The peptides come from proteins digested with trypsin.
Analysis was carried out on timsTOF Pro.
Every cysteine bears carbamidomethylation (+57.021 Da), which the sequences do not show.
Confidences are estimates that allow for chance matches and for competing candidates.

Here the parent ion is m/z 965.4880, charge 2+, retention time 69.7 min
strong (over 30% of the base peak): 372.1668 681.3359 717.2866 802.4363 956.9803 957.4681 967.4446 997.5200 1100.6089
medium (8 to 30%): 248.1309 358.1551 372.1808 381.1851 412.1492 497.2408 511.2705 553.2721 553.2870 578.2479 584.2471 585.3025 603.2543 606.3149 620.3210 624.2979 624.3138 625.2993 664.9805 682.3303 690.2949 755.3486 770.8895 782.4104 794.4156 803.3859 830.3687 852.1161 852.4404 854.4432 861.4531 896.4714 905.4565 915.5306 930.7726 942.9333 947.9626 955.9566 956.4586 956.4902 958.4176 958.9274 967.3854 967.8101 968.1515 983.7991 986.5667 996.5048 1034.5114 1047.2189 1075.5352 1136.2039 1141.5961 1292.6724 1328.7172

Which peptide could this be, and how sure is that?
AHYTEDLNALNSLLAER [0.99]

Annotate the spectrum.
956.98 precursor-NH3(2+)
717.29 b6
1100.61 y10
802.44 y7
372.17 b3
986.57 y9
956.49 precursor-H2O(2+)
861.45 y15(2+)
1328.72 y12
830.37 b7
915.53 y8
584.25 b5-H2O
852.44 y15-H2O(2+)

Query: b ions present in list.
b3, b6 and b7.

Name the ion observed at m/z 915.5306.
Peak at m/z 915.5306, assigned y8: the last 8 residues (LNSLLAER), charge 1+.